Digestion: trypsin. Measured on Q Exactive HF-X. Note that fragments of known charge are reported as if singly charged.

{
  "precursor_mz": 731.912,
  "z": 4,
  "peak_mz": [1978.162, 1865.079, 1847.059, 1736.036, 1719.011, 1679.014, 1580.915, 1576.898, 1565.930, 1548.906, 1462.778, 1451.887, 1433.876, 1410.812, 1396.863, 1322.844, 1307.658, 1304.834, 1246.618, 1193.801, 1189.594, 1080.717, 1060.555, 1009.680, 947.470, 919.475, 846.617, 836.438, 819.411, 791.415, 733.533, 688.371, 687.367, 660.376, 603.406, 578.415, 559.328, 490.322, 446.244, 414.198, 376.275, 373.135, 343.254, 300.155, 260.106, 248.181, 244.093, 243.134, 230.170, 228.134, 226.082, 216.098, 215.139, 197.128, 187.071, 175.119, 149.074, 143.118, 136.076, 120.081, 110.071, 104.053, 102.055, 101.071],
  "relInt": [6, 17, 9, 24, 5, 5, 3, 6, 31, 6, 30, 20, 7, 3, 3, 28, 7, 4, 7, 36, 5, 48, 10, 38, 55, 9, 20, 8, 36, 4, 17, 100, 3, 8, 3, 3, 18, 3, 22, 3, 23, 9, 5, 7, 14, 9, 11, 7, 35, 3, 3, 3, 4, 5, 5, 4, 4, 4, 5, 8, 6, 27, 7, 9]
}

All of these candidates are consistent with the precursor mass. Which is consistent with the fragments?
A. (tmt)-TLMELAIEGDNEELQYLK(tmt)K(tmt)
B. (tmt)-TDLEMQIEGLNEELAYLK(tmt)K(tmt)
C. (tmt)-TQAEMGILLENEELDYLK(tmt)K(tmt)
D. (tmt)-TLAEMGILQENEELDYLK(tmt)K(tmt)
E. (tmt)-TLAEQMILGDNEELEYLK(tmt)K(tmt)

The peptide is (tmt)-TDLEMQIEGLNEELAYLK(tmt)K(tmt) (B). Matched b and y ions: 4 for A, 21 for B, 4 for C, 4 for D and 4 for E.

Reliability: 0.99
Identified fragments: y1 at 376.275 | y2 at 733.533 | y3 at 846.617 | y4 at 1009.680 | y5 at 1080.717 | y6 at 1193.801 | y7 at 1322.844 | y8 at 1451.887 | y9 at 1565.930 | y10 at 1679.014 | y11 at 1736.036 | y12 at 1865.079 | y13 at 1978.162 | b2 at 446.244 | b3 at 559.328 | b4 at 688.371 | b5 at 819.411 | b6 at 947.470 | b7 at 1060.555 | b8 at 1189.594 | b9 at 1246.618 | y7-H2O at 1304.834 | y8-H2O at 1433.876 | y9-NH3 at 1548.906 | y11-NH3 at 1719.011 | y12-H2O at 1847.059 | a4 at 660.376 | a5 at 791.415 | a6 at 919.475 | EG internal at 187.071 | LE-CO internal at 215.139 | NE-CO internal at 216.098 | NE-H2O internal at 226.082 | LN internal at 228.134 | LE internal at 243.134 | NE internal at 244.093 | MQ internal at 260.106 | IEG internal at 300.155 | NEE internal at 373.135 | EGLN internal at 414.198 | Q immonium at 101.071 | E immonium at 102.055 | M immonium at 104.053 | Y immonium at 136.076 | whole tag at 230.170